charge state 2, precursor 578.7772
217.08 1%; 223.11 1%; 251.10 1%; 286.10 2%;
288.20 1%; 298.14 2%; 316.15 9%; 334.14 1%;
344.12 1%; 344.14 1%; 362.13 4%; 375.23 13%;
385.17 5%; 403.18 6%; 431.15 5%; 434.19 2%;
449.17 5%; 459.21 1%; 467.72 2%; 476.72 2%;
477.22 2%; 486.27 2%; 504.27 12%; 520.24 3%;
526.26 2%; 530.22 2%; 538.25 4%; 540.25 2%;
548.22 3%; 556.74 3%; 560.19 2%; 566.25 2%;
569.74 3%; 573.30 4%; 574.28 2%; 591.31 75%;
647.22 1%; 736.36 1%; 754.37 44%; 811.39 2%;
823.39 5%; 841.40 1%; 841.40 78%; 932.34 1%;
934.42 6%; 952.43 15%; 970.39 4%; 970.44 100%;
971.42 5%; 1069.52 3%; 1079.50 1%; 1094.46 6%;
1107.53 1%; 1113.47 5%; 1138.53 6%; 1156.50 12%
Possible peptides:
- SVESYSESLR [firm]
Modifications: none | Elemental formula: C48H77N13O20 | Monoisotopic mass: 1155.5408 Da | Matched intensity: 81% | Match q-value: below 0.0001 | Protein match: RND efflux system, outer membrane lipoprotein, NodT family (Amuc_2043, B2UP82) | Location: 195-204 | Species: Akkermansia muciniphila | Precursor neutral mass: 1155.540 Da
Peak annotations: 217.08: int. ES | 223.11: int. SY-CO | 251.10: int. SY | 288.20: y2 | 298.14: b3-H2O | 316.15: b3 | 375.23: y3 | 385.17: b4-H2O | 403.18: b4 | 476.72: y8-H2O 2+ | 477.22: y8-H2O 2+ isotope | 486.27: y4-H2O | 504.27: y4 | 526.26: y9-H2O 2+ | 538.25: a5 | 566.25: b5 | 573.30: y5-H2O | 574.28: y5-NH3 | 591.31: y5 | 736.36: y6-H2O | 754.37: y6 | 823.39: y7-H2O | 841.40: y7 | 952.43: y8-H2O | 970.44: y8 | 1069.52: y9

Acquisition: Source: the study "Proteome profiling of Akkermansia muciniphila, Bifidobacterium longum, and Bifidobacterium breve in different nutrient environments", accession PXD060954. The sample material stems from Akkermansia muciniphila ATCC BAA-835. Experimental condition: strain: ATCC BAA-835; treatment: monoculture; medium: BHI base medium; material: cell pellet; time: 24 h. The digest was prepared with trypsin. Note that the instrument was timsTOF Pro.